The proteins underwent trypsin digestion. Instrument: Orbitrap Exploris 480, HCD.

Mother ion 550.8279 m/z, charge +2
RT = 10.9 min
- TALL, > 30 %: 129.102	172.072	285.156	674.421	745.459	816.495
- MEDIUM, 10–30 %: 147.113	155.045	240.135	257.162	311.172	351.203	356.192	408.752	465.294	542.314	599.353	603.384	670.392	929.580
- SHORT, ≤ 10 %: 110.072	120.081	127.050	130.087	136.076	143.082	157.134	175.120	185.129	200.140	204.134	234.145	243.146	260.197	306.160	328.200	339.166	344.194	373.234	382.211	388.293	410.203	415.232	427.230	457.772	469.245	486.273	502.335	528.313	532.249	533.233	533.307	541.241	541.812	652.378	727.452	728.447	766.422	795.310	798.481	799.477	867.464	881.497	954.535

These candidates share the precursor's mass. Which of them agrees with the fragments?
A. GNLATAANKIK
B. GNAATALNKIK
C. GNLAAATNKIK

C = GNLAAATNKIK.

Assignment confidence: near certain
Peaks accounted for:
* 129.10 = y(1)-H2O
* 130.09 = y(1)-NH3
* 143.08 = int AA
* 147.11 = y(1)
* 155.05 = b(2)-NH3
* 157.13 = int LA-CO
* 172.07 = b(2)
* 185.13 = int LA
* 243.15 = int NK
* 257.16 = a(3)
* 260.20 = y(2)
* 285.16 = b(3)
* 328.20 = a(4)
* 339.17 = b(4)-NH3
* 344.19 = int TNK
* 356.19 = b(4)
* 373.23 = y(7) 2+
* 388.29 = y(3)
* 408.75 = y(8) 2+
* 410.20 = b(5)-NH3
* 415.23 = int ATNK
* 427.23 = b(5)
* 465.29 = y(9) 2+
* 502.34 = y(4)
* 542.31 = prec-NH3 2+
* 603.38 = y(5)
* 674.42 = y(6)
* 727.45 = y(7)-H2O
* 745.46 = y(7)
* 798.48 = y(8)-H2O
* 799.48 = y(8)-NH3
* 816.50 = y(8)
* 929.58 = y(9)
* 954.54 = b(10)